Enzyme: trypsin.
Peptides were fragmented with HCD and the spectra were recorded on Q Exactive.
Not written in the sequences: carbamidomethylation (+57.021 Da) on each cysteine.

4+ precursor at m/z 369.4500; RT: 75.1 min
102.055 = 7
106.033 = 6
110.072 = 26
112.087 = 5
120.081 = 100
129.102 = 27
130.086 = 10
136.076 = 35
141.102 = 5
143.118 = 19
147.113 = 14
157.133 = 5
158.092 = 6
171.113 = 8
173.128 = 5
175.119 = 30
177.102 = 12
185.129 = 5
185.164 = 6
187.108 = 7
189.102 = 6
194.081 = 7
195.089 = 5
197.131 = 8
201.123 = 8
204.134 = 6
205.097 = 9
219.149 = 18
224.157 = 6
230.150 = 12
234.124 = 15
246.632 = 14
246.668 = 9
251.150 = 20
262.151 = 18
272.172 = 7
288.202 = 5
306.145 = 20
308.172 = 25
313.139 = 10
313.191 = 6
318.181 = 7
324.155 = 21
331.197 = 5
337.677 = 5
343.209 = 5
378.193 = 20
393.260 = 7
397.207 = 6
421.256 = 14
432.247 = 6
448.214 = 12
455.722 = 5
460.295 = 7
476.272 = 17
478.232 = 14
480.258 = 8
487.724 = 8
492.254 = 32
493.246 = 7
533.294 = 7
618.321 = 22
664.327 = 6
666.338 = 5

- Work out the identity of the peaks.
  175.119 = y1 +R; 262.151 = y2 +S; 448.214 = y4 +GE; 618.321 = y6 +GI; 378.193 = y7++ +H; 478.232 = y9++ +AE; 251.150 = b2 +LH; 308.172 = b3 +G; 421.256 = b4 +L; 158.092 = y1-NH3; 393.260 = a4; 102.055 = Imm-E; 110.072 = Imm-H; 112.087 = Imm-R-NH3

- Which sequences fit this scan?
  1. LHGLVAEHGIGESR (99%)

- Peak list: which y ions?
  y1, y2, y4, y6, y7 and y9.

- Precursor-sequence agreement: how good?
  The error is +1.4 ppm, given a calculated m/z of 369.4495.

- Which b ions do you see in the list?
  b2, b3 and b4.

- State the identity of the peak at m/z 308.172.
  m/z 308.172 is b3: the first 3 residues (LHG), charge 1+.